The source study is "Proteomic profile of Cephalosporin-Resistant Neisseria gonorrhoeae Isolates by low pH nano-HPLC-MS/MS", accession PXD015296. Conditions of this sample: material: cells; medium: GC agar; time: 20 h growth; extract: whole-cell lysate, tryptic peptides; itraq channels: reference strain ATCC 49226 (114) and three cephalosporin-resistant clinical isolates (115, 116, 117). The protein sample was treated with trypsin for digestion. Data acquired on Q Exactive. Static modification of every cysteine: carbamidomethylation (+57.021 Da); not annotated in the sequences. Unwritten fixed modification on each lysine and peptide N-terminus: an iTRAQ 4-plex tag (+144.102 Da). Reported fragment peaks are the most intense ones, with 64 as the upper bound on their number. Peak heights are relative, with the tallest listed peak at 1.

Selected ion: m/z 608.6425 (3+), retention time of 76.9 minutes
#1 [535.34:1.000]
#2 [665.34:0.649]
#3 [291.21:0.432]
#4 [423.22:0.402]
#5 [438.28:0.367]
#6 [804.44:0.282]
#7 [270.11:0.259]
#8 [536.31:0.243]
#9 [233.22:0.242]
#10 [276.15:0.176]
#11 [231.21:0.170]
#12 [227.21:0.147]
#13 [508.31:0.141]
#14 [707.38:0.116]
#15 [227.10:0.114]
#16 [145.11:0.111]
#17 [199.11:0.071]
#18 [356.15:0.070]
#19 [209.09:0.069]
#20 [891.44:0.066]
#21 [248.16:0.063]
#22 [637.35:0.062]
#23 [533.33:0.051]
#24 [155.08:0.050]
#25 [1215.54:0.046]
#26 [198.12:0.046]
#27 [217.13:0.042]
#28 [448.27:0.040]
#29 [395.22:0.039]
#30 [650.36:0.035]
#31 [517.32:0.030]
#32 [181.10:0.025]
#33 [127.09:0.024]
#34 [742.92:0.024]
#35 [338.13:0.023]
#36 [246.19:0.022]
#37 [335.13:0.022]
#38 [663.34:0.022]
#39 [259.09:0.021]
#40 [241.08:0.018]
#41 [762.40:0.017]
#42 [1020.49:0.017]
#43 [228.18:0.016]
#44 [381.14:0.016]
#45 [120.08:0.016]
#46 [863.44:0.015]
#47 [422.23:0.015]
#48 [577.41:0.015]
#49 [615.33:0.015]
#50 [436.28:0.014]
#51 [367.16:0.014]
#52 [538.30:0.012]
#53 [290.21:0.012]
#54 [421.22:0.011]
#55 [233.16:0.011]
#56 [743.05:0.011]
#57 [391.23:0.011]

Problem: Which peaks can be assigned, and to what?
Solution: 291.21 y1 +K, 438.28 y2 +F, 535.34 y3 +P, 650.36 y4 +D, 707.38 y5 +G, 804.44 y6 +P, 276.15 b1 +M, 423.22 b2 +F, 665.34 b4 +IE, 762.40 b5 +P, 891.44 b6 +E, 1020.49 b7 +E, 517.32 y3-H2O, 248.16 a1, 395.22 a2, 508.31 a3, 637.35 a4, 863.44 a6, 127.09 internal-PG-CO, 155.08 internal-PG, 199.11 internal-EP-CO, 209.09 internal-EP-H2O, 227.10 internal-EP, 241.08 internal-EE-H2O, 259.09 internal-EE, 270.11 internal-PGD, 338.13 internal-EPE-H2O, 356.15 internal-EPE, 367.16 internal-PGDP, 120.08 immonium F, 145.11 intact tag

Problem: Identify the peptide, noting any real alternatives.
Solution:
1. MFIEPEEPGDPFK (prob. 0.99)